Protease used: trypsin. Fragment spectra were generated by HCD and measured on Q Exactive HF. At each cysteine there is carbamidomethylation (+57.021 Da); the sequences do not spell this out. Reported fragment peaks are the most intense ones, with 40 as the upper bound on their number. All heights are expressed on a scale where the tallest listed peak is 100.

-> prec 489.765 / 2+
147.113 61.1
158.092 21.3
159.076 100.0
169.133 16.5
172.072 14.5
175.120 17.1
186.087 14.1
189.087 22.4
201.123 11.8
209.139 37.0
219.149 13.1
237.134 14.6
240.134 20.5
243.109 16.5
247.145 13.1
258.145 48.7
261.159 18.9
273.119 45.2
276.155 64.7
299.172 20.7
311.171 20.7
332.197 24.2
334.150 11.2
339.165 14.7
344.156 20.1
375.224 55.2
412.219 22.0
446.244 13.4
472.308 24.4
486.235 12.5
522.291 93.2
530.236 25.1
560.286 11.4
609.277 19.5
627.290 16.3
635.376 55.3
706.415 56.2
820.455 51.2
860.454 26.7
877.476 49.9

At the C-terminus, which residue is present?
K, that is, lysine.

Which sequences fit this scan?
TGNALFVEK [high, 99%]

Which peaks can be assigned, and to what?
* 147.11 = y1
* 276.16 = y2
* 375.22 = y3
* 522.29 = y4
* 635.38 = y5
* 706.42 = y6
* 820.46 = y7
* 877.48 = y8
* 159.08 = b2
* 273.12 = b3
* 344.16 = b4
* 258.15 = y2-H2O
* 860.45 = y8-NH3
* 158.09 = int(NA-CO)
* 172.07 = int(GN)
* 186.09 = int(NA)
* 219.15 = int(FV-CO)
* 243.11 = int(GNA)
* 247.15 = int(FV)
* 261.16 = int(LF)
* 299.17 = int(NAL)
* 332.20 = int(ALF)

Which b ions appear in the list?
b2, b3 and b4.